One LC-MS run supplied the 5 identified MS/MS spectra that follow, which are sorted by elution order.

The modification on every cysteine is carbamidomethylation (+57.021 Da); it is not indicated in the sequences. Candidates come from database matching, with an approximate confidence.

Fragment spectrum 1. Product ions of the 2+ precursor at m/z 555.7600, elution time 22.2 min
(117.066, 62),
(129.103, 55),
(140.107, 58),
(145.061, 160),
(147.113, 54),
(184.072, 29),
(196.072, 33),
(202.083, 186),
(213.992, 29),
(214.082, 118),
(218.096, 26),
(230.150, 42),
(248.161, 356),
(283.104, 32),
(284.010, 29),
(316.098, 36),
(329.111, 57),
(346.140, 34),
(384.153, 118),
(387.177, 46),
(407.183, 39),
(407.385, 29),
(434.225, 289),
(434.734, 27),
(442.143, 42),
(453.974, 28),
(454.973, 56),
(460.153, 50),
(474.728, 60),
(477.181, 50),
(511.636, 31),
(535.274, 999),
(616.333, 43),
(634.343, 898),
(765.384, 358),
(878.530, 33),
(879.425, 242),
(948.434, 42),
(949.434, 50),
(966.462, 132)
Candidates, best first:
1. GSSNMVTGETK | 0.99
Formula: C43H75N13O19S; Mass error: +2.8 ppm; Cleavages seen: 8 of 10; Protein's organism: Homo sapiens
Ions assigned: 535.27 [y5] | 634.34 [y6] | 765.38 [y7] | 248.16 [y2] | 434.23 [y4] | 879.43 [y8] | 202.08 [internal SN] | 145.06 [b2] | 966.46 [y9] | 214.08 [b3-H2O] | 117.07 [a2] | 474.73 [y9-H2O++] | 329.11 [b4-NH3] | 129.10 [y1-H2O] | 147.11 [y1] | 949.43 [y9-NH3] | 460.15 [b5-NH3] | 477.18 [b5] | 616.33 [y6-H2O] | 230.15 [y2-H2O] | 346.14 [b4] | 184.07 [internal SN-H2O]

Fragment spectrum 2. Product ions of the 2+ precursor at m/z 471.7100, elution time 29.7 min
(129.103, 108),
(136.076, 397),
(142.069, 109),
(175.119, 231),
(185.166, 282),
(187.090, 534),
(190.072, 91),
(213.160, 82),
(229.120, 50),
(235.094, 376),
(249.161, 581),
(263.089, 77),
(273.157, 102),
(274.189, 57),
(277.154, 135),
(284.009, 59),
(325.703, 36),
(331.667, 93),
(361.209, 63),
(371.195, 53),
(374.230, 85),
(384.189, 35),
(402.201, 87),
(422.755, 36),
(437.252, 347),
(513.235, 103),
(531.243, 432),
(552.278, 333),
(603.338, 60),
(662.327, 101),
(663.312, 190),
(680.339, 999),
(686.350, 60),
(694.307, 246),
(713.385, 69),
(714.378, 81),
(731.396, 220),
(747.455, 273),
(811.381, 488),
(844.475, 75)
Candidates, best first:
1. MMQDYVR | 0.90
Formula: C39H63N11O12S2; Mass error: -4.7 ppm; Cleavages seen: 6 of 6; Protein's organism: Homo sapiens
Ions assigned: 680.34 [y5] | 811.38 [y6] | 136.08 [imm. Y] | 235.09 [a2] | 437.25 [y3] | 552.28 [y4] | 175.12 [y1] | 663.31 [y5-NH3] | 662.33 [y5-H2O] | 331.67 [y5-H2O++] | 263.09 [b2] | 274.19 [y2]

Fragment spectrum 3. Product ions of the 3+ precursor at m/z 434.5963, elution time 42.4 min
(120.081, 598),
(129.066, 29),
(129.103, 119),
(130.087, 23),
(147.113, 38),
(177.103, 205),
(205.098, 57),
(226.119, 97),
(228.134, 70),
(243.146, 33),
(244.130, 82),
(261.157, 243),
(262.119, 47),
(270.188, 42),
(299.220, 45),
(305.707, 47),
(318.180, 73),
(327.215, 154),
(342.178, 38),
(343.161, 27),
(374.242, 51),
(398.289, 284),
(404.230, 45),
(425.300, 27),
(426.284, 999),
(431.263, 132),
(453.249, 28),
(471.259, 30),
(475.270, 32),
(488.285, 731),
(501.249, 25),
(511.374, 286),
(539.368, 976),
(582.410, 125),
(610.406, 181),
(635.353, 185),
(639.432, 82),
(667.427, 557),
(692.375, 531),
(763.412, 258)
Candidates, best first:
1. RAVVLAGFGGLNK | 0.99
Formula: C59H100N18O15; Mass error: +4.2 ppm; Cleavages seen: 10 of 12; Protein's organism: Homo sapiens
Ions assigned: 426.28 [b4] | 539.37 [b5] | 488.29 [y5] | 120.08 [imm. F] | 667.43 [b7] | 692.38 [y7] | 511.37 [a5] | 398.29 [a4] | 763.41 [y8] | 261.16 [y2] | 177.10 [internal GF-CO] | 635.35 [y6] | 610.41 [b6] | 327.22 [b3] | 431.26 [y4] | 582.41 [a6] | 129.10 [y1-H2O] | 639.43 [a7] | 244.13 [y2-NH3] | 318.18 [y6++] | 228.13 [internal LN] | 205.10 [internal GF] | 374.24 [y3] | 262.12 [internal GFG] | 305.71 [b6++] | 299.22 [a3] | 270.19 [b5++] | 342.18 [internal GGLN] | 147.11 [y1] | 243.15 [y2-H2O] | 471.26 [y5-NH3] | 129.07 [internal AG] | 130.09 [y1-NH3]

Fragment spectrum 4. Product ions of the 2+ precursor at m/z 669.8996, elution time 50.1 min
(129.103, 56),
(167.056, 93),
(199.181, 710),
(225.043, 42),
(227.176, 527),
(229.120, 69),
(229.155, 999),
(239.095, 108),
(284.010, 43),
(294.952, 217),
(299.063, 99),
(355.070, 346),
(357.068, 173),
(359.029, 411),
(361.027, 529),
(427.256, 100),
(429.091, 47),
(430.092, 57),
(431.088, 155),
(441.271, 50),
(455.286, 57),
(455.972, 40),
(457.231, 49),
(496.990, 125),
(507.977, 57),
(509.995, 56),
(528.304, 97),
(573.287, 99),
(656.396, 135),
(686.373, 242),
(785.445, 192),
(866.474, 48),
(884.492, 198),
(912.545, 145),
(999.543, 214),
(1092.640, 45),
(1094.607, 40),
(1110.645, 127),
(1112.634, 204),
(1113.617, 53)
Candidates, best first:
1. LILDVEKTPTPL | 0.99
Formula: C62H107N13O19; Mass error: +3.0 ppm; Cleavages seen: 8 of 11; Protein's organism: Homo sapiens
Ions assigned: 229.16 [y2] | 199.18 [a2] | 227.18 [b2] | 999.54 [y9] | 1112.63 [y10] | 785.45 [y7] | 912.55 [b8] | 656.40 [y6] | 1110.65 [b10] | 427.26 [y4] | 528.30 [y5] | 229.12 [internal LD] | 455.29 [b4] | 441.27 [internal ILDV] | 457.23 [internal LDVE] | 1092.64 [b10-H2O] | 1094.61 [y10-H2O]

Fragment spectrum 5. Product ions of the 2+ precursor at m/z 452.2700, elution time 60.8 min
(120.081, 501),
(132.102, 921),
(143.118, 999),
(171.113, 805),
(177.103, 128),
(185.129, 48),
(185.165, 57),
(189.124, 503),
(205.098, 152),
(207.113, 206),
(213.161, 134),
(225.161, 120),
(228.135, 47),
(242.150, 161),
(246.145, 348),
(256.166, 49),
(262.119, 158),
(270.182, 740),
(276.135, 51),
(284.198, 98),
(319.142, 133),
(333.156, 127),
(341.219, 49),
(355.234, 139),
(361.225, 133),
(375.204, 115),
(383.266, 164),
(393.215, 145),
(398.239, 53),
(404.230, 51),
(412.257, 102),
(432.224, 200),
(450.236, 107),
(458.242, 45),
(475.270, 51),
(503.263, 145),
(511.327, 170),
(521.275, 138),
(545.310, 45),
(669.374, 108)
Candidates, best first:
1. AVVLAGFGGL | 0.99
Formula: C43H70N10O11; Mass error: +3.2 ppm; Cleavages seen: 8 of 9; Protein's organism: Homo sapiens
Ions assigned: 143.12 [a2] | 132.10 [y1] | 171.11 [b2] | 270.18 [b3] | 189.12 [y2] | 120.08 [imm. F] | 246.15 [y3] | 511.33 [b6] | 383.27 [b4] | 242.15 [internal LAG] | 262.12 [internal GFG] | 205.10 [internal GF] | 393.22 [y4] | 521.28 [y6] | 213.16 [internal VL] | 319.14 [internal GFGG] | 177.10 [internal GF-CO] | 333.16 [internal AGFG] | 375.20 [y4-H2O] | 450.24 [y5] | 284.20 [internal VLA] | 185.17 [internal VL-CO] | 276.14 [internal AGF] | 341.22 [internal VLAG] | 185.13 [internal LA] | 228.14 [y3-H2O]

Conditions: The sample analysed here came from Homo sapiens. Spectra were acquired by HCD fragmentation.